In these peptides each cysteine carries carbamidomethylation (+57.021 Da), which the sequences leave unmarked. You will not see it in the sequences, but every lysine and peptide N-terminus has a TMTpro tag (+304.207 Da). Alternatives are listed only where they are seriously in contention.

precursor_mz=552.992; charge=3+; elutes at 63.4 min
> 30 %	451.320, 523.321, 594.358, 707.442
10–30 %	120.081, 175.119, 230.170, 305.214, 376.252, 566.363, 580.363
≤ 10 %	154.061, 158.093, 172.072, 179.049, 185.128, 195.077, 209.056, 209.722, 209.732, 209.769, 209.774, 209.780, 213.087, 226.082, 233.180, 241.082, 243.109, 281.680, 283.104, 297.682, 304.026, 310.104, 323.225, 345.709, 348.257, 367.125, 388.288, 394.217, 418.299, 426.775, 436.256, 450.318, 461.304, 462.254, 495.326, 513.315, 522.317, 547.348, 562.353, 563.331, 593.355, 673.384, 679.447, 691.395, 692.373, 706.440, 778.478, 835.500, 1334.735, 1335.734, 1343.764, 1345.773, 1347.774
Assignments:
imm. F	120.08
internal AI	185.13
internal QN	243.11
tag ion	305.21
a1	348.26
b1	376.25
y1	451.32
a2	495.33
b2	523.32
a3	566.36
b3	594.36
b5	778.48
b6	835.50
Putative IDs:
* AFAAIGEQNK: probable
* AFAIAGEQNK: outside chance
Two adjacent residues could be the other way round.
PTMs: only the fixed ones
Bonds covered: 6 of 9
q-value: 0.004
Precursor neutral mass: 1655.954 Da
Order not shown by the fragments: A4-I5, E7-N9

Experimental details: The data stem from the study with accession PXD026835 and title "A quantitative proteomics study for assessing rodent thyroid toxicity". The material is from Rattus norvegicus. Sample details: strain: Wistar (RjHan:WI), male; material: liver; fraction: 1. Digestion: trypsin. The instrument in this experiment was Q Exactive HF; ions were fragmented by HCD.